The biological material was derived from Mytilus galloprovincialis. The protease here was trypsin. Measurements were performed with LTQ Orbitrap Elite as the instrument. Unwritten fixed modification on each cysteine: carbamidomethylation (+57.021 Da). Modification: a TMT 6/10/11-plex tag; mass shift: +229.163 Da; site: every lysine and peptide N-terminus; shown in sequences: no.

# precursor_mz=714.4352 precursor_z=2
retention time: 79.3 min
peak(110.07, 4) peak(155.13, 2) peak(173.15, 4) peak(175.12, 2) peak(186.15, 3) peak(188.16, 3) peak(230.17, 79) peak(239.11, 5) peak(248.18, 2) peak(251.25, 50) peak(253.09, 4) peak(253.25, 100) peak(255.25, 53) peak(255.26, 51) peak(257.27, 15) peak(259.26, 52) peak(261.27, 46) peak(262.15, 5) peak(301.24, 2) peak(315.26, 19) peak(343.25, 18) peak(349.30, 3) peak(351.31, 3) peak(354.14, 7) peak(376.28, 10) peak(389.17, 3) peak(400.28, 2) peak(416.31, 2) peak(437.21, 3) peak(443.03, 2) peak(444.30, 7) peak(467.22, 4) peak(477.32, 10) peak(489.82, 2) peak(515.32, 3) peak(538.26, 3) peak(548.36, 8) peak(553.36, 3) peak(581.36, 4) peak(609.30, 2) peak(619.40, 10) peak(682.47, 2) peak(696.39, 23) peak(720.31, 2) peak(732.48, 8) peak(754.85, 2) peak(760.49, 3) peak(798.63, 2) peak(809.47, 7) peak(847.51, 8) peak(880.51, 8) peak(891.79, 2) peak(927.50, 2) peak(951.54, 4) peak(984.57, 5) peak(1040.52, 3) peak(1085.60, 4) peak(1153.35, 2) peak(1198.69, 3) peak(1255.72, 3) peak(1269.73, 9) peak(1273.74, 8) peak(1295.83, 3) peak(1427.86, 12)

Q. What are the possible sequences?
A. ITHDLAATK
Confidence in the match: high, 99%

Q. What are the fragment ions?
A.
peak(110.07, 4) [imm(H)] peak(155.13, 2) [n/a] peak(173.15, 4) [n/a] peak(175.12, 2) [n/a] peak(186.15, 3) [n/a] peak(188.16, 3) [n/a] peak(230.17, 79) [whole tag] peak(239.11, 5) [n/a] peak(248.18, 2) [n/a] peak(251.25, 50) [n/a] peak(253.09, 4) [n/a] peak(253.25, 100) [n/a] peak(255.25, 53) [n/a] peak(255.26, 51) [n/a] peak(257.27, 15) [n/a] peak(259.26, 52) [n/a] peak(261.27, 46) [n/a] peak(262.15, 5) [n/a] peak(301.24, 2) [n/a] peak(315.26, 19) [a1] peak(343.25, 18) [b1] peak(349.30, 3) [n/a] peak(351.31, 3) [n/a] peak(354.14, 7) [internal-THD] peak(376.28, 10) [y1] peak(389.17, 3) [n/a] peak(400.28, 2) [n/a] peak(416.31, 2) [a2] peak(437.21, 3) [internal-HDLA] peak(443.03, 2) [n/a] peak(444.30, 7) [b2] peak(467.22, 4) [internal-THDL] peak(477.32, 10) [y2] peak(489.82, 2) [n/a] peak(515.32, 3) [n/a] peak(538.26, 3) [n/a] peak(548.36, 8) [y3] peak(553.36, 3) [a3] peak(581.36, 4) [b3] peak(609.30, 2) [n/a] peak(619.40, 10) [y4] peak(682.47, 2) [n/a] peak(696.39, 23) [b4] peak(720.31, 2) [n/a] peak(732.48, 8) [y5] peak(754.85, 2) [n/a] peak(760.49, 3) [n/a] peak(798.63, 2) [n/a] peak(809.47, 7) [b5] peak(847.51, 8) [y6] peak(880.51, 8) [b6] peak(891.79, 2) [n/a] peak(927.50, 2) [n/a] peak(951.54, 4) [b7] peak(984.57, 5) [y7] peak(1040.52, 3) [n/a] peak(1085.60, 4) [y8] peak(1153.35, 2) [n/a] peak(1198.69, 3) [n/a] peak(1255.72, 3) [n/a] peak(1269.73, 9) [n/a] peak(1273.74, 8) [n/a] peak(1295.83, 3) [n/a] peak(1427.86, 12) [precursor]

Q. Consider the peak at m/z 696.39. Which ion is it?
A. That peak, m/z 696.39, is b4: the first 4 residues (ITHD), charge 1+.

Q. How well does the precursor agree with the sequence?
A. Theory gives m/z 714.4348; the error is then +0.6 ppm.